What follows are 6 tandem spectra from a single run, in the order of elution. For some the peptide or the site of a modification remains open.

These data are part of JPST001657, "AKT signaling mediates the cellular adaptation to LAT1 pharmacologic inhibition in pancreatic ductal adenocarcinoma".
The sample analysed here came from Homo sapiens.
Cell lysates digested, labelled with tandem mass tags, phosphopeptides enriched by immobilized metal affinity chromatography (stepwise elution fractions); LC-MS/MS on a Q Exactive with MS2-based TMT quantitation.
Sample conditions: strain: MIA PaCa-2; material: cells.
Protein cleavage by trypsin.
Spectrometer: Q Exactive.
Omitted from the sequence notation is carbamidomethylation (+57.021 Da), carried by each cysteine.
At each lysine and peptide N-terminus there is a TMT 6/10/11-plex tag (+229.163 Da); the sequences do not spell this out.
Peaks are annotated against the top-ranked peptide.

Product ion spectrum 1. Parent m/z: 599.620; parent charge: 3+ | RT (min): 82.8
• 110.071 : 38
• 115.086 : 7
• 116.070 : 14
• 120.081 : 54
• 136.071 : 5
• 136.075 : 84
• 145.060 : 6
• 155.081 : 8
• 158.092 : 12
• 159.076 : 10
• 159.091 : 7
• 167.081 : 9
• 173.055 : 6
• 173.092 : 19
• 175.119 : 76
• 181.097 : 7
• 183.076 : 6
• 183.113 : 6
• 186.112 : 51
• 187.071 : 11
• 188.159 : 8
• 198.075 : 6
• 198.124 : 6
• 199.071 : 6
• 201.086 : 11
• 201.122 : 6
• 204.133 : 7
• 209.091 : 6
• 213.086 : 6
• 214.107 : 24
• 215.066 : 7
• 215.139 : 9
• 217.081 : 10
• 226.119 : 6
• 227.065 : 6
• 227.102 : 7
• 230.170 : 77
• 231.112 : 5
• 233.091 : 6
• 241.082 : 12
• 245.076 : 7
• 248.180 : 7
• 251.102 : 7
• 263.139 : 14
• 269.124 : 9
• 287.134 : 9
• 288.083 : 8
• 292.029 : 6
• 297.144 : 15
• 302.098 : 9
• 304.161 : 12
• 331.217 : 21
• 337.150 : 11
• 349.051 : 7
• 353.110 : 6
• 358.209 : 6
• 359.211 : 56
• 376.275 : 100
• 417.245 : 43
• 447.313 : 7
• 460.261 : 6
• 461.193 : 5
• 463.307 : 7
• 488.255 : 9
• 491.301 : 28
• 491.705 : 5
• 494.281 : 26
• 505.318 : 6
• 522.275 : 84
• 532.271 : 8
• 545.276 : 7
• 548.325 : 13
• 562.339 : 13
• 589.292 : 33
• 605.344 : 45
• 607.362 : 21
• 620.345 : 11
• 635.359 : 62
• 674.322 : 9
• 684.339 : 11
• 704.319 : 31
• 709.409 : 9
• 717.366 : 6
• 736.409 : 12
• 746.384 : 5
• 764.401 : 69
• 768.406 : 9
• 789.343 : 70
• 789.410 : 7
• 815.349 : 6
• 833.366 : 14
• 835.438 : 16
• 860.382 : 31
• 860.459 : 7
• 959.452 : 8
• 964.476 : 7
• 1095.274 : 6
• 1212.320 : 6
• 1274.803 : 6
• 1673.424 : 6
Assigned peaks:
* 175.12 = y1 +R
* 304.16 = y2 +E
* 417.25 = y3 +L
* 532.27 = y4 +D
* 589.29 = y5 +G
* 704.32 = y6 +N(+0.98)
* 833.37 = y7 +E
* 359.21 = b1 +E
* 522.28 = b2 +Y
* 635.36 = b3 +L
* 764.40 = b4 +E
* 835.44 = b5 +A
* 964.48 = b6 +E
* 158.09 = y1-NH3
* 287.13 = y2-NH3
* 815.35 = y7-H2O
* 746.38 = b4-H2O
* 331.22 = a1
* 494.28 = a2
* 607.36 = a3
* 736.41 = a4
* 288.08 = internal N(+0.98)GD
* 302.10 = internal EN(+0.98)G
* 136.08 = imm Y
* 230.17 = cleaved tag
Hits:
1. EYLEAEEN(+0.98)GDLER	very likely, 90%

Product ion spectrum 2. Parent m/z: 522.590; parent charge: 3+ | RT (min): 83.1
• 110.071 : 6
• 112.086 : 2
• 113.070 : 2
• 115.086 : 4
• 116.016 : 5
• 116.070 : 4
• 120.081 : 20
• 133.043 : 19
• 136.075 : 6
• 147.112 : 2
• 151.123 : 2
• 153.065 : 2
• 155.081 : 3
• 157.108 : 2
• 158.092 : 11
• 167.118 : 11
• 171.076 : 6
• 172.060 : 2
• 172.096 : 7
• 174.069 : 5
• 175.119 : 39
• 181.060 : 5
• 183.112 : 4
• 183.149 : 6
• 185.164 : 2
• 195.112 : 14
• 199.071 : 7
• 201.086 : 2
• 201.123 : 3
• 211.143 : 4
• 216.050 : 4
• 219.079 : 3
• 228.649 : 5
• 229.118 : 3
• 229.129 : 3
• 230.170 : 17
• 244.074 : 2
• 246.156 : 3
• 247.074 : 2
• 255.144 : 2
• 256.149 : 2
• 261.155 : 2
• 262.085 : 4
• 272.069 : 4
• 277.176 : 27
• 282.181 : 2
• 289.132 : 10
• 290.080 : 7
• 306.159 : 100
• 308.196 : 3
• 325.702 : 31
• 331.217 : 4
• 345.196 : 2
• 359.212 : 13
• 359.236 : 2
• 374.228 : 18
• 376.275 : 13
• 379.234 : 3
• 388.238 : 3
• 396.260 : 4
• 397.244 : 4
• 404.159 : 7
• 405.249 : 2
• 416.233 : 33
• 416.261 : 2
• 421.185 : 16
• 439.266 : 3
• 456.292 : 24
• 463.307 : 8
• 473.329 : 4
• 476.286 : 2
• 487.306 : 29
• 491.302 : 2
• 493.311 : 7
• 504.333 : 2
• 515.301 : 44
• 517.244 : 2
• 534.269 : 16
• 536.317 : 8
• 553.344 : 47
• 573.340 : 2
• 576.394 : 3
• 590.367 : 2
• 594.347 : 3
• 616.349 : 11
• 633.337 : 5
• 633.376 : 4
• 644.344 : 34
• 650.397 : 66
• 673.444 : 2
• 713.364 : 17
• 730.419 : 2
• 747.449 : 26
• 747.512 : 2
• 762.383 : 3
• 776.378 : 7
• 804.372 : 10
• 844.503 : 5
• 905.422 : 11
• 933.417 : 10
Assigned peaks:
* 175.12 = y1 +R
* 306.16 = y2 +M
* 421.19 = y3 +N(+0.98)
* 534.27 = y4 +I
* 633.34 = y5 +V
* 762.38 = y6 +E
* 359.21 = b1 +E
* 416.23 = b2 +G
* 515.30 = b3 +V
* 644.34 = b4 +E
* 804.37 = b5 +C
* 933.42 = b6 +E
* 157.11 = y1-H2O
* 158.09 = y1-NH3
* 289.13 = y2-NH3
* 404.16 = y3-NH3
* 517.24 = y4-NH3
* 331.22 = a1
* 388.24 = a2
* 487.31 = a3
* 616.35 = a4
* 776.38 = a5
* 905.42 = a6
* 112.09 = imm R-NH3
* 133.04 = imm C(cam)
* 230.17 = cleaved tag
Hits:
1. EGVECEVIN(+0.98)MR	near certain, 99%

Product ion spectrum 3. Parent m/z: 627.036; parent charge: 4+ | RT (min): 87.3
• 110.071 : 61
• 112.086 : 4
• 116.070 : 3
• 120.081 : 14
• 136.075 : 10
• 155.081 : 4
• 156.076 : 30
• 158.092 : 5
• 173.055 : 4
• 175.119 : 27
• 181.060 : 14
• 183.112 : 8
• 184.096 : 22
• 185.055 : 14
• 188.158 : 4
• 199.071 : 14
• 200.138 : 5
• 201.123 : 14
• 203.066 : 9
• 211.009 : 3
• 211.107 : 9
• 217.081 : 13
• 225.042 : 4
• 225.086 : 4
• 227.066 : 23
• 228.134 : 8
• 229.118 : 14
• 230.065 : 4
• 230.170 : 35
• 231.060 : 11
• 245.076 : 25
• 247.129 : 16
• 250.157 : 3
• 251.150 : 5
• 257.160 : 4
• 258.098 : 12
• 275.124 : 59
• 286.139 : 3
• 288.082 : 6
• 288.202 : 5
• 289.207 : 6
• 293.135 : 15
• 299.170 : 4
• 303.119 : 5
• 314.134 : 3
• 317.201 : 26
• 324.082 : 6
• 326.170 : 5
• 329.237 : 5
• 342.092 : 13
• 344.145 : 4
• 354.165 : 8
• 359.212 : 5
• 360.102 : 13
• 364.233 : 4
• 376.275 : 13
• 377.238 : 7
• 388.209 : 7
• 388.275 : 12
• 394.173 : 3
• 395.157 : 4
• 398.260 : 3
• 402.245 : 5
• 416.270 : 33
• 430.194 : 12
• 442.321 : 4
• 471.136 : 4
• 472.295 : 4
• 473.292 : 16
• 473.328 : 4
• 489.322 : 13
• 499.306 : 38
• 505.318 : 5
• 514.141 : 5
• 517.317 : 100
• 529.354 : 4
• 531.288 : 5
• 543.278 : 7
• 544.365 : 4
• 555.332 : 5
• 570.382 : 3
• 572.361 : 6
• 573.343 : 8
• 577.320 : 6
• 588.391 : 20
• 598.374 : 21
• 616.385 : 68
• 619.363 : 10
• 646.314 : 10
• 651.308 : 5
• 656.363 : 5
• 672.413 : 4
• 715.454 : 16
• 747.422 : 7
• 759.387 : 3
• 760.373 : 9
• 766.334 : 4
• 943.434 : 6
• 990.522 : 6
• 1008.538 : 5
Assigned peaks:
* 156.08 = y1 +H
* 293.14 = y2 +H
* 430.19 = y3 +H
* 543.28 = y4 +L
* 656.36 = y5 +L
* 943.43 = y8 +GDD
* 317.20 = b1 +S
* 416.27 = b2 +V
* 517.32 = b3 +T
* 616.39 = b4 +V
* 715.45 = b5 +V
* 275.12 = y2-H2O
* 398.26 = b2-H2O
* 499.31 = b3-H2O
* 598.37 = b4-H2O
* 289.21 = a1
* 388.28 = a2
* 489.32 = a3
* 588.39 = a4
* 288.08 = internal DGD
* 342.09 = internal EDD-H2O
* 344.15 = internal VED
* 360.10 = internal EDD
* 364.23 = internal LLH
* 388.21 = internal LHH
* 110.07 = imm H
* 230.17 = cleaved tag
Hits:
1. SVTVVEDDEDEDGDDLLHHH	near certain, 99%

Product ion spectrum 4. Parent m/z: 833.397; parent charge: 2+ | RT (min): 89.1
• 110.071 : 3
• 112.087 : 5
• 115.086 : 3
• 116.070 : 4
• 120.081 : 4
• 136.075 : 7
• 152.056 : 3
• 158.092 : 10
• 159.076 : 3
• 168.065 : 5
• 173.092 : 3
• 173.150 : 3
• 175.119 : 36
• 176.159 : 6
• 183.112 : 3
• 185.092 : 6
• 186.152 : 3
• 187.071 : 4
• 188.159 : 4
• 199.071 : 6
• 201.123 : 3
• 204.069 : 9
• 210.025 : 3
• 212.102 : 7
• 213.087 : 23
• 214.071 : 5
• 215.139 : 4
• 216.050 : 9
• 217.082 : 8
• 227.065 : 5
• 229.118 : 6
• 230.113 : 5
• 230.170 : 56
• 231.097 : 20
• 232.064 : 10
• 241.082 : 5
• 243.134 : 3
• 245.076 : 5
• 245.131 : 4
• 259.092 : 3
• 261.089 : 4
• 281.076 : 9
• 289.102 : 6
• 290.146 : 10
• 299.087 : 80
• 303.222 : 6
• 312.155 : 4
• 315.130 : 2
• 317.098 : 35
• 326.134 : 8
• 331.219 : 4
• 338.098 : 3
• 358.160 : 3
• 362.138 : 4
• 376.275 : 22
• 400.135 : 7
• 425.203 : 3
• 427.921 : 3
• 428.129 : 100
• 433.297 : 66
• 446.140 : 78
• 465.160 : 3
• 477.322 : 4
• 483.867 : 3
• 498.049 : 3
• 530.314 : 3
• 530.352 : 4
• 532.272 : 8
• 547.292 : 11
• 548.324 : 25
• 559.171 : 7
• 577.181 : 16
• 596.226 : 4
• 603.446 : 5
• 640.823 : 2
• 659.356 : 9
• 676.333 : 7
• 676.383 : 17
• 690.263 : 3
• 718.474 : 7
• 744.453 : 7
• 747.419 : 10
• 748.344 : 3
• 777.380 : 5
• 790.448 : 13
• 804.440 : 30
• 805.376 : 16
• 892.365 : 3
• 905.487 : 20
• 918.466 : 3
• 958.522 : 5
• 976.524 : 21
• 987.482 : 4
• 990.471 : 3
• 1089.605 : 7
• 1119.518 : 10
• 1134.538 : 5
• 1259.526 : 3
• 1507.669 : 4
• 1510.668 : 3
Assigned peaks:
* 175.12 = y1 +R
* 290.15 = y2 +D
* 532.27 = y4 +LE
* 748.34 = y6 +SE
* 990.47 = y8 +EL
* 1119.52 = y9 +E
* 331.22 = b1 +T
* 547.29 = b3 +TD
* 676.33 = b4 +E
* 805.38 = b5 +E
* 918.47 = b6 +L
* 1134.54 = b8 +SE
* 158.09 = y1-NH3
* 987.48 = b7-H2O
* 303.22 = a1
* 777.38 = a5
* 112.09 = imm R-NH3
* 230.17 = cleaved tag
Hits:
1. TTDEELSELEDR	likely, 70%

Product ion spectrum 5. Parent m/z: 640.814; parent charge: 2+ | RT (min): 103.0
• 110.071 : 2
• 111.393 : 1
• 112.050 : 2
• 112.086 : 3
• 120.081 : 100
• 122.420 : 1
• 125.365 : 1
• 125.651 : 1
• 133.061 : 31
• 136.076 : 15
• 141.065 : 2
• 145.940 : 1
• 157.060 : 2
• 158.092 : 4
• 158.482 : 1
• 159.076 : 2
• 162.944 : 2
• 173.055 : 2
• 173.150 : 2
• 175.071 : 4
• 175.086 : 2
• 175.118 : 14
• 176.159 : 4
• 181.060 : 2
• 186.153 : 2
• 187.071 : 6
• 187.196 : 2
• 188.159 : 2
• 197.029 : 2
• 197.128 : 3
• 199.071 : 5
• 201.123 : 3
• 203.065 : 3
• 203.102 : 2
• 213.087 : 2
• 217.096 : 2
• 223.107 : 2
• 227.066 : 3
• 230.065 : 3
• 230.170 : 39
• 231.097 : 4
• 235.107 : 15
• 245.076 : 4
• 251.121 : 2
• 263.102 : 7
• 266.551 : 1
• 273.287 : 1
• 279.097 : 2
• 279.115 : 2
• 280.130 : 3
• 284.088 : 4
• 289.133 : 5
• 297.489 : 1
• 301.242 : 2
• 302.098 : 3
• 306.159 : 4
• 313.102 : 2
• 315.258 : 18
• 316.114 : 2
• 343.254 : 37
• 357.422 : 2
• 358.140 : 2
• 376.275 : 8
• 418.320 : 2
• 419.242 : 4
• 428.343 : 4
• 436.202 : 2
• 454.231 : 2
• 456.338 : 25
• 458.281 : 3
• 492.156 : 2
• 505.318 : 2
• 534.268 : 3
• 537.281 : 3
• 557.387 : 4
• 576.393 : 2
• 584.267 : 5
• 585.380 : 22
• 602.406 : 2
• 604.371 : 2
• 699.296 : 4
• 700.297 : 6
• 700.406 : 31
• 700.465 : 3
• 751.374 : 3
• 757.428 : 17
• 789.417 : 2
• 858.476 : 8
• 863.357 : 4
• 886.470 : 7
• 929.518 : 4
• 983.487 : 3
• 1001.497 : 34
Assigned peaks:
* 133.06 = y1 +N
* 280.13 = y2 +F
* 343.25 = b1 +L
* 456.34 = b2 +L
* 585.38 = b3 +E
* 700.41 = b4 +D
* 757.43 = b5 +G
* 886.47 = b6 +E
* 1001.50 = b7 +D
* 263.10 = y2-NH3
* 983.49 = b7-H2O
* 315.26 = a1
* 428.34 = a2
* 557.39 = a3
* 858.48 = a6
* 159.08 = internal GE-CO
* 173.06 = internal DG
* 187.07 = internal GE
* 227.07 = internal ED-H2O
* 245.08 = internal ED
* 284.09 = internal EDG-H2O
* 302.10 = internal EDG
* 120.08 = imm F
* 230.17 = cleaved tag
Hits:
1. LLEDGEDFN	near certain, 99%

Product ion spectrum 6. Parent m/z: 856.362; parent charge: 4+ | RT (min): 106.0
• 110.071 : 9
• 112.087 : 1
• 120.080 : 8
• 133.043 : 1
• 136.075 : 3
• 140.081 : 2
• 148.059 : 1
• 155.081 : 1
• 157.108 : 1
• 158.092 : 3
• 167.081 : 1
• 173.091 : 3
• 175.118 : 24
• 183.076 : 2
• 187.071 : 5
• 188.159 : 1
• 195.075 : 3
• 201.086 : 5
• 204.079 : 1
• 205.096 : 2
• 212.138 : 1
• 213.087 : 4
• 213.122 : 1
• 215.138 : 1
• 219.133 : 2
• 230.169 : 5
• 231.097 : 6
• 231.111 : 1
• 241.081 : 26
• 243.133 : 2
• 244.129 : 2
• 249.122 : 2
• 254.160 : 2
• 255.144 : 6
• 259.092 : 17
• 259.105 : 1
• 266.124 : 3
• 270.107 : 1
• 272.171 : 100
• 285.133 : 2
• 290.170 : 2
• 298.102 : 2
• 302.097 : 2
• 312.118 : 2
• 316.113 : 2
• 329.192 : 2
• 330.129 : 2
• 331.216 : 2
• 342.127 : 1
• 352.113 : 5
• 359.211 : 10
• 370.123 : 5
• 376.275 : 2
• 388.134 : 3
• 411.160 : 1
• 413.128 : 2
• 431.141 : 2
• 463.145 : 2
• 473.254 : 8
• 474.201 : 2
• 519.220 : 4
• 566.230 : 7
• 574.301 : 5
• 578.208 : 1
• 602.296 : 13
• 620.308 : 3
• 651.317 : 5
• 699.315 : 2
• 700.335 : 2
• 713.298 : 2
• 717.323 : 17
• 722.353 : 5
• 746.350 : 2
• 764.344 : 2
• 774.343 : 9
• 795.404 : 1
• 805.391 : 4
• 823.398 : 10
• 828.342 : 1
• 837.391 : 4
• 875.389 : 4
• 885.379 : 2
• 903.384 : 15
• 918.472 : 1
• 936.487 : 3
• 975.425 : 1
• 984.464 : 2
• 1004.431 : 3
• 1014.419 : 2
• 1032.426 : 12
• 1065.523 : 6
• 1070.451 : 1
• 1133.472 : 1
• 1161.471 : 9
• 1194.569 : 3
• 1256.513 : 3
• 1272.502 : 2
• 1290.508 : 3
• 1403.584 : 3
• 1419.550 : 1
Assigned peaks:
* 175.12 = y1 +R
* 272.17 = y2 +P
* 700.34 = y6
* 837.39 = y7 +H
* 984.46 = y8 +F
* 764.34 = y13(2+)
* 359.21 = b1 +E
* 473.25 = b2 +N
* 602.30 = b3 +E
* 717.32 = b4 +N(+0.98)
* 774.34 = b5 +G
* 903.38 = b6 +E
* 1032.43 = b7 +E
* 1161.47 = b8 +E
* 1290.51 = b9 +E
* 1419.55 = b10 +E
* 157.11 = y1-H2O
* 158.09 = y1-NH3
* 254.16 = y2-H2O
* 255.14 = y2-NH3
* 1194.57 = y10-H2O
* 699.32 = b4-H2O
* 885.38 = b6-H2O
* 1014.42 = b7-H2O
* 1272.50 = b9-H2O
* 331.22 = a1
* 574.30 = a3
* 746.35 = a5
* 875.39 = a6
* 1004.43 = a7
* 1133.47 = a8
* 173.09 = internal EA-CO
* 183.08 = internal EA-H2O
* 187.07 = internal GE
* 201.09 = internal EA
* 205.10 = internal FG
* 213.09 = internal DP
* 231.10 = internal EE-CO
* 241.08 = internal EE-H2O
* 259.09 = internal EE
* 266.12 = internal HQ
* 270.11 = internal GDP
* 285.13 = internal FH
* 298.10 = internal GEE-H2O
* 302.10 = internal EN(+0.98)G
* 312.12 = internal EEA-H2O
* 316.11 = internal GEE
* 330.13 = internal EEA
* 370.12 = internal EEE-H2O
* 388.13 = internal EEE
* 431.14 = internal EN(+0.98)GE
* 110.07 = imm H
* 112.09 = imm R-NH3
* 120.08 = imm F
* 230.17 = cleaved tag
Hits:
1. ENEN(+0.98)GEEEEEEAEFGEEDLFHQQGDPR	near certain, 99%